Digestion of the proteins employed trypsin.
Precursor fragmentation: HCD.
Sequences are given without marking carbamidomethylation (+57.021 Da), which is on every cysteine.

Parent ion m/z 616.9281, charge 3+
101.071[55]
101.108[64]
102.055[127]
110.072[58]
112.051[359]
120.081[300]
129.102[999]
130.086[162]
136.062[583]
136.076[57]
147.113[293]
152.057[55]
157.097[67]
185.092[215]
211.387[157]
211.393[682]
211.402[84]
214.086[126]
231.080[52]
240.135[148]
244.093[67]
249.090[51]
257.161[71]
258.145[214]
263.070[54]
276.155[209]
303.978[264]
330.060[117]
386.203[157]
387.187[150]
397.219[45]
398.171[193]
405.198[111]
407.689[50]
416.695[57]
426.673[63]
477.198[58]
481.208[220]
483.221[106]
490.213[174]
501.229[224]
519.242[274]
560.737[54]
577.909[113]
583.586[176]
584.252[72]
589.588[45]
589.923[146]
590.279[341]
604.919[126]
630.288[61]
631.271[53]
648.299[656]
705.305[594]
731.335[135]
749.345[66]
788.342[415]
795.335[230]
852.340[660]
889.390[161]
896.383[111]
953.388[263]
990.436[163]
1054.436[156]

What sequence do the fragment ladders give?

Precursor m/z 616.9281 at 3+ works out to 1847.762 Da neutral mass.

From a start of water plus a proton (19.018), the y ions read from the C-terminal end:
y1 147.113: +128.095 = K
y2 276.155: +129.042 = E
y3 405.198: +129.043 = E
y4 519.242: +114.044 = N
y5 590.279: +71.037 = A
y6 705.305: +115.026 = D
y7 852.340: +147.035 = M(+15.99)
y8 953.388: +101.048 = T
y9 1054.436: +101.048 = T
From the last y ion to the intact peptide (MH+): 794.33 = residues left unassigned

From a start of one proton (1.007), the b ions read from the N-terminal end:
b2 257.161: +256.154 = a gap (could be K + Q, in either order)
b3 386.203: +129.042 = E
b4 501.229: +115.026 = D
b5 648.299: +147.070 = F
b6 795.335: +147.036 = M(+15.99)
b7 896.383: +101.048 = T

What the steps support is {256.154}EDFM[+15.9949]TTM[+15.9949]DANEEK; they leave the rest open.

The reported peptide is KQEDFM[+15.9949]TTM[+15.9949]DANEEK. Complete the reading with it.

- KQ: calculated 256.154, observed 256.154
Whole peptide: calculated 1847.755 Da, measured 1847.762.

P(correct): 0.99
Matched peaks: imm Q = 101.071, a1 = 101.108, imm E = 102.055, b2-H2O++ = 120.081, y1-H2O = 129.102, y1-NH3 = 130.086, y1 = 147.113, b3-NH3++ = 185.092, internal M[+15.9949]T-H2O = 231.080, b2-NH3 = 240.135, internal NE = 244.093, internal M[+15.9949]T = 249.090, b2 = 257.161, y2-H2O = 258.145, internal M[+15.9949]D = 263.070, y2 = 276.155, b3 = 386.203, y3-H2O = 387.187, b6++ = 398.171, y3 = 405.198, y7++ = 426.673, y8++ = 477.198, b4-H2O = 483.221, b8-H2O++ = 490.213, b4 = 501.229, y4 = 519.242, y5 = 590.279, b5-H2O = 630.288, b5-NH3 = 631.271, b5 = 648.299, y6 = 705.305, b6-CH4SO = 731.335, y7-CH4SO = 788.342, b6 = 795.335, y7 = 852.340, y8-CH4SO = 889.390, b7 = 896.383, y8 = 953.388, y9-CH4SO = 990.436, y9 = 1054.436